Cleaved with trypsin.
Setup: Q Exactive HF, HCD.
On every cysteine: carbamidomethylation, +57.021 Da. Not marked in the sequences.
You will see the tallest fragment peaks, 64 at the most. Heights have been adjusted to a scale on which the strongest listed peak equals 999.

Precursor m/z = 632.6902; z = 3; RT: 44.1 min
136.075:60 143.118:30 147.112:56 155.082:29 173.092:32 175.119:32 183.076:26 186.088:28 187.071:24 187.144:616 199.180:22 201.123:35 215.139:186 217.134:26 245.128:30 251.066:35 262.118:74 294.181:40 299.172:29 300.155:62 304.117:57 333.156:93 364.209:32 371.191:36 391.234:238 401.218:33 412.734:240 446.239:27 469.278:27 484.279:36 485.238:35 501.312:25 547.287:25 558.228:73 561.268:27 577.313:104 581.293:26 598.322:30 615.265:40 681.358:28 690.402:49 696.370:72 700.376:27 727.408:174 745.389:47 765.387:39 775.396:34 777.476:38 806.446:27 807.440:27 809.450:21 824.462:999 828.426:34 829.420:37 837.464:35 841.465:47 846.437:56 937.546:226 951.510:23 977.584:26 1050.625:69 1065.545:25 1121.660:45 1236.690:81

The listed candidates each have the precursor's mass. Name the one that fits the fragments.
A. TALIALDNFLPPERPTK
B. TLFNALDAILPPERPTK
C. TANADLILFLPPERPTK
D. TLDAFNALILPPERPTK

Chosen: B (TLFNALDAILPPERPTK). Matched b and y ions by option: 9 for A, 16 for B, 9 for C and 12 for D.

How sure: very high, 99%
Annotation: 147.112 y1 +K, 501.312 y4 +RPT, 727.408 y6 +PE, 364.209 y6^2, 824.462 y7 +P, 412.734 y7^2, 937.546 y8 +L, 469.278 y8^2, 1050.625 y9 +I, 1121.660 y10 +A, 1236.690 y11 +D, 841.465 y15^2, 215.139 b2 +TL, 547.287 b5 +FNA, 775.396 b7 +LD, 846.437 b8 +A, 806.446 y7-H2O, 807.440 y7-NH3, 828.426 b8-H2O, 187.144 a2, 186.088 internal-NA, 187.071 internal-DA, 262.118 internal-FN, 299.172 internal-NAL, 300.155 internal-ALD, 333.156 internal-FNA, 371.191 internal-ALDA, 446.239 internal-LFNA